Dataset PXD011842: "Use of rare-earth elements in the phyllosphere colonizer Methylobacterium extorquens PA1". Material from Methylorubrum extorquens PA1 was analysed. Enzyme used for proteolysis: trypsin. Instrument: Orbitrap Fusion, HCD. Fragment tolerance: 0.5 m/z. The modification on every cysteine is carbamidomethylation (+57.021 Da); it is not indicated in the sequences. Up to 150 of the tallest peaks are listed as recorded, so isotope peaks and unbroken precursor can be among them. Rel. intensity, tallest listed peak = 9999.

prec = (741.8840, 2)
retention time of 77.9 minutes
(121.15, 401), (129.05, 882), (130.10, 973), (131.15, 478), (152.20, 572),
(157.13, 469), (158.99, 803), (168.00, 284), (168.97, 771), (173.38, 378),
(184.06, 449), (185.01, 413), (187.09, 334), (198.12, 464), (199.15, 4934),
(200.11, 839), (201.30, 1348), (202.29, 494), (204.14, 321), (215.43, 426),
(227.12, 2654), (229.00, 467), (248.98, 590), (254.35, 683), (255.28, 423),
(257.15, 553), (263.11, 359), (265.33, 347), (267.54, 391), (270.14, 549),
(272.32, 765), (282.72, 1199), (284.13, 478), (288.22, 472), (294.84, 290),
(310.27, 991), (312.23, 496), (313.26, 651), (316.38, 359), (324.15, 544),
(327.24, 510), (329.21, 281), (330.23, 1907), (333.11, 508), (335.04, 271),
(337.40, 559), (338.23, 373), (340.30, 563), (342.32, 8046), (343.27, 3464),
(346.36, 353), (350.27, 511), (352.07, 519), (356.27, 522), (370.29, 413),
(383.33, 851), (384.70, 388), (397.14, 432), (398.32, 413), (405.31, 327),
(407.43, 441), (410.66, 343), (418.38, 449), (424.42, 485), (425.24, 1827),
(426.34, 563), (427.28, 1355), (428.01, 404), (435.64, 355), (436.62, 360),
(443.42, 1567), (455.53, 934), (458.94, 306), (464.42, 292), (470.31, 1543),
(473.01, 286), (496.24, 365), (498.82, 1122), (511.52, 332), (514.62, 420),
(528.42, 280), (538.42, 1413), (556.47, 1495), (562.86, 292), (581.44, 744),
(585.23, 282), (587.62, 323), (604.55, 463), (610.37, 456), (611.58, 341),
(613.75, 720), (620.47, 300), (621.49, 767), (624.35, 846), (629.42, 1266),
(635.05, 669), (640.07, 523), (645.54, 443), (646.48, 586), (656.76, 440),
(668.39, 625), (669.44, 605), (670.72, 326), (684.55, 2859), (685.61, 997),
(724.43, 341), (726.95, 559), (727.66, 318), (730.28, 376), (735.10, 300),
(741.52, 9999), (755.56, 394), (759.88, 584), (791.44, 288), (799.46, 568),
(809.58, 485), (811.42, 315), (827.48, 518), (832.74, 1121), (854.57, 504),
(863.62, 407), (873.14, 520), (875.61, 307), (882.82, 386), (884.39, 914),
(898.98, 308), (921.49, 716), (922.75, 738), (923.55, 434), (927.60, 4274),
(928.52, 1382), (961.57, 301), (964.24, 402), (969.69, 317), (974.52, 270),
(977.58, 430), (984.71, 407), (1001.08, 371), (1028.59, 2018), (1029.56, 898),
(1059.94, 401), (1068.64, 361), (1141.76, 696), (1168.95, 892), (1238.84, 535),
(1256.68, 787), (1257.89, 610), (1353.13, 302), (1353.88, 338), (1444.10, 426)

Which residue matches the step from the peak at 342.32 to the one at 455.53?
Gap of 113.21 observed, consistent with residue mass 113.08 for leucine or isoleucine (L/I).

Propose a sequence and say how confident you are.
LIDLTWGPEDAPR (prob. 0.99)

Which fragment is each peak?
immonium W 158.99, a2+ 199.15, b2+ 227.12, y2-H2O+ 254.35, y2+ 272.32, b3+ 342.32, a4+ 427.28, b4+ 455.53, a5+ 528.42, b5-H2O+ 538.42, b5+ 556.47, y6+ 684.55, y6+ iso1 685.61, b7+ 799.46, y8+ 927.60, y8+ iso1 928.52, y9+ 1028.59, y9+ iso1 1029.56, y10+ 1141.76, y11+ 1256.68

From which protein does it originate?
Leucyl aminopeptidase family protein (KEC54_16570, A0AAX3W9H1), residues 216 to 228.

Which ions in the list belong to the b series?
b2, b3, b4, b5 and b7.

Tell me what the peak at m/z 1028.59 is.
mz=1028.59; ion=y9+; description=the last 9 residues (TWGPEDAPR), charge 1+

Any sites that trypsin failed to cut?
There are none.